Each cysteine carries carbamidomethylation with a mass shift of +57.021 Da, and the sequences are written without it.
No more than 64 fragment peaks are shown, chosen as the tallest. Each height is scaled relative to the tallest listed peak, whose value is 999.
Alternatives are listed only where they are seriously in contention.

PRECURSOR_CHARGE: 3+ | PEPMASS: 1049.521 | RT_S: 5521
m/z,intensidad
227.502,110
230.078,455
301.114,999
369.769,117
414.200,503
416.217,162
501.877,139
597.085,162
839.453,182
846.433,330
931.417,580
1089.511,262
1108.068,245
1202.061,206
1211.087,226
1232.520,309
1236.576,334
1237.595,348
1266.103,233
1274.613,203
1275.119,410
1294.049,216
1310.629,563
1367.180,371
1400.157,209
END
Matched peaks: 230.078 [b2]; 301.114 [b3]; 414.200 [b4]; 416.217 [y4]; 839.453 [b8]; 931.417 [y9]; 1202.061 [y22-18(2+)]; 1211.087 [y22(2+)]; 1232.520 [y12]; 1266.103 [y23-18(2+)]; 1275.119 [y23(2+)]; 1310.629 [y24(2+)]; 1367.180 [y25(2+)]
Putative peptide: DNALLAQLIQ[Deamidated]DKLDAYKADDPTMGEGPDK - moderate / DNALLAQLIQDKLDAYKADDPTMGEGPDK at M+1 - very weak
The extra dalton could be deamidation or an isotope peak.
Precursor neutral mass: 3145.541 Da

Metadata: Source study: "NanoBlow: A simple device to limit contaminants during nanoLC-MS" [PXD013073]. The sample derives from Mus musculus. Whole mouse brain lysed in SDC, reduced/alkylated, trypsin digested, HLB-SPE cleanup; Easy-nLC 1000 with 7 cm C18-AQ column, 12 or 120 min gradients, Q Exactive positive mode, top-15 DDA HCD. Sample conditions: material: brain tryptic digest; dose: 100 ng peptide injected. For digestion, trypsin was used. Acquisition: HCD on Q Exactive.